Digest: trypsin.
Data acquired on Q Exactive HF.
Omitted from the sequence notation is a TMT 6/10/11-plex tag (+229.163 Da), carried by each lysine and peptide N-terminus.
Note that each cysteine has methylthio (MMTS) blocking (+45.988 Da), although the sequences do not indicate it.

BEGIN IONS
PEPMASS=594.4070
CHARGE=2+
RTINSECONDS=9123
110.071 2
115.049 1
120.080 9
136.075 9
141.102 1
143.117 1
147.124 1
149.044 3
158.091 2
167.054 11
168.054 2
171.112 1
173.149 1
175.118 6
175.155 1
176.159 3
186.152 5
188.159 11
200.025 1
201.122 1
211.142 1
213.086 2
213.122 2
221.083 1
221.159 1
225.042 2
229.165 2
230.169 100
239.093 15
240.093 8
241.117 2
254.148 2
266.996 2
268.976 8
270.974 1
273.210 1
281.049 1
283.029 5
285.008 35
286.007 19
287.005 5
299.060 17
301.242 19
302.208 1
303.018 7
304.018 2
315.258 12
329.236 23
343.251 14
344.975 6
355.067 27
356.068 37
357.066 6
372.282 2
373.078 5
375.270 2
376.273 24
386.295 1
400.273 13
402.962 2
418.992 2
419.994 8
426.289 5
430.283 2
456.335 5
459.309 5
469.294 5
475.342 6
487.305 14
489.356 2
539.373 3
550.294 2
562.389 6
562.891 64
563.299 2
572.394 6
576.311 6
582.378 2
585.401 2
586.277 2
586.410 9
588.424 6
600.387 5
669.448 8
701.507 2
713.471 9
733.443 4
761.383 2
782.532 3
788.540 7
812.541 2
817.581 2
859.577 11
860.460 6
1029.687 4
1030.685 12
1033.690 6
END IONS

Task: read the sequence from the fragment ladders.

A neutral mass of 1186.799 Da follows from the precursor at m/z 594.4070 with charge 2+.

The y series goes from the C-terminus, and its starting value is water plus a proton (19.018):
y1 376.273: +357.255 = K(+229.16)
y2 475.342: +99.069 = V
y3 588.424: +113.082 = L/I
y4 701.507: +113.083 = L/I
y5 788.540: +87.033 = S
y6 859.577: +71.037 = A
Last y ion to MH+: 328.23 = V with the terminal +229.16

b ions read from the N-terminal end; the starting point is a proton (1.007):
b1 329.236: +328.229 = V with the terminal +229.16
b2 400.273: +71.037 = A
b3 487.305: +87.032 = S
b4 600.387: +113.082 = L/I
b5 713.471: +113.084 = L/I
b6 812.541: +99.070 = V
The whole peptide (MH+ - H2O) lies 357.26 above the last b ion, matching K(+229.16)

Match: VASLLVK, calculated mass 1186.805 Da. The steps do not tell L from I, so the letters chosen there are not shown by the ladders.

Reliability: near certain
Fragment annotation: 230.169 (tag ion) | 301.242 (a1) | 329.236 (b1) | 372.282 (a2) | 376.273 (y1) | 400.273 (b2) | 459.309 (a3) | 469.294 (b3-H2O) | 475.342 (y2) | 487.305 (b3) | 572.394 (a4) | 582.378 (b4-H2O) | 585.401 (p-H2O(2+)) | 588.424 (y3) | 600.387 (b4) | 701.507 (y4) | 713.471 (b5) | 788.540 (y5) | 812.541 (b6) | 859.577 (y6)